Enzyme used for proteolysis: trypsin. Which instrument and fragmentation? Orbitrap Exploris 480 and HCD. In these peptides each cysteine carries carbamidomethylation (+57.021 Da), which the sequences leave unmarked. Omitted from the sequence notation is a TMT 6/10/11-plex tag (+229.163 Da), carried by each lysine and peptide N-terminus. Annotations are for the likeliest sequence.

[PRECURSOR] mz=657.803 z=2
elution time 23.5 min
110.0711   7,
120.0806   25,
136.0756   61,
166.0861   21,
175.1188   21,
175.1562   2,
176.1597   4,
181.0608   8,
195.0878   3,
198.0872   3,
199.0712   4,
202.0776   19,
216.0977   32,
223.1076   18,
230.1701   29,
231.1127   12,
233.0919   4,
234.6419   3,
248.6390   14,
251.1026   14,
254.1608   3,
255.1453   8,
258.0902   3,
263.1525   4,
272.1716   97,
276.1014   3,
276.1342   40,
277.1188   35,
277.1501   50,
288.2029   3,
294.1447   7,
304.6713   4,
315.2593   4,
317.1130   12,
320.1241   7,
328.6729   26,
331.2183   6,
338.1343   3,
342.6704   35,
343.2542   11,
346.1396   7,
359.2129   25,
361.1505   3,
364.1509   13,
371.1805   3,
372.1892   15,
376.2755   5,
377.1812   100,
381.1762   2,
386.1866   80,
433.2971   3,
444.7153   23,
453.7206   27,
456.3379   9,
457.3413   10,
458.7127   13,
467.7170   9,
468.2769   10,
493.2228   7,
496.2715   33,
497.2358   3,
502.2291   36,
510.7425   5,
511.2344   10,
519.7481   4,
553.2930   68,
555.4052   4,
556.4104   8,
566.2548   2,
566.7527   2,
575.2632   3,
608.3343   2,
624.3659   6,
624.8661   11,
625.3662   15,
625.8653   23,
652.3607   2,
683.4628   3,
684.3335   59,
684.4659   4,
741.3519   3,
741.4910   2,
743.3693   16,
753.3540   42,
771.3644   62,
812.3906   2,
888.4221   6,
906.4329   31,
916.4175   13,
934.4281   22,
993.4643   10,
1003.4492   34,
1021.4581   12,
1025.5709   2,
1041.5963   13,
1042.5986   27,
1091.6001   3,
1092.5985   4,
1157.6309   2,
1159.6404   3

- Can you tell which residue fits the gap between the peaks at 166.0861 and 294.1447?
  Gap of 128.0586 observed, consistent with residue mass 128.0586 for glutamine (Q).

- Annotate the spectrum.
  - y1 +F, 166.0861
- y2 +Q, 294.1447
- y3 +S, 381.1762
- b1 +E, 359.2129
- b2 +H, 496.2715
- b3 +G, 553.2930
- b4 +M, 684.3335
- b4^2, 342.6704
- b5 +S, 771.3644
- b5^2, 386.1866
- b6 +Y, 934.4281
- b6^2, 467.7170
- b7 +S, 1021.4581
- b7^2, 511.2344
- b8^2 +Q, 575.2632
- y2-H2O, 276.1342
- y2-NH3, 277.1188
- y3-NH3, 364.1509
- b5-H2O, 753.3540
- b5-H2O^2, 377.1812
- b6-H2O, 916.4175
- b6-H2O^2, 458.7127
- b7-H2O, 1003.4492
- b7-H2O^2, 502.2291
- b8-H2O^2, 566.2548
- b8-NH3^2, 566.7527
- a1, 331.2183
- a2, 468.2769
- a5, 743.3693
- a6, 906.4329
- a7, 993.4643
- internal HG, 195.0878
- internal SQ-H2O, 198.0872
- internal SQ, 216.0977
- internal SY-CO, 223.1076
- internal SY-H2O, 233.0919
- internal SY, 251.1026
- internal GMS-H2O, 258.0902
- internal GMS, 276.1014
- internal SYS-H2O, 320.1241
- internal SYS, 338.1343
- H immonium, 110.0711
- F immonium, 120.0806
- Y immonium, 136.0756
- tag ion, 230.1701

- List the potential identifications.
  EHGMSYSQF (0.99)

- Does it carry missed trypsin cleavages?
  None.

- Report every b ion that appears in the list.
  b1, b2, b3, b4, b5, b6, b7 and b8.

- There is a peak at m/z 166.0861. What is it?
  m/z 166.0861 corresponds to y1, i.e. the last residue (F), charge 1+.

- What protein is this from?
  Large ribosomal subunit protein bL20 (rplT, A0A1Z3W0L1, Chryseobacterium indologenes), residues 71 to 79; number of other genes with the same peptide: 1.